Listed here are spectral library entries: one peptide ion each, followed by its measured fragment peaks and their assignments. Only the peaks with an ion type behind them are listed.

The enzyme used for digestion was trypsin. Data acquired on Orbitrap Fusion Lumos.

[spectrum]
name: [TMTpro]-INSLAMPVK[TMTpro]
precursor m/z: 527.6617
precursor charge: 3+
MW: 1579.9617
|| MZ || height [%] || label ||
|| 305.214 || 10 || cleaved tag ||
|| 324.224 || 39 || y3^2+ ||
|| 390.303 || 7 || a1 ||
|| 418.299 || 21 || b1 ||
|| 451.320 || 80 || y1 ||
|| 532.341 || 23 || b2 ||
|| 550.388 || 34 || y2 ||
|| 591.381 || 7 || a3 ||
|| 601.363 || 27 || b3-H2O ||
|| 619.373 || 100 || b3 ||
|| 647.441 || 98 || y3 ||
|| 704.463 || 11 || a4 ||
|| 714.445 || 6 || b4-H2O ||
|| 732.457 || 44 || b4 ||
|| 775.499 || 6 || a5 ||
|| 778.480 || 7 || y4 ||
|| 803.494 || 72 || b5 ||
|| 934.533 || 8 || b6 ||
Confidence: very high, 99%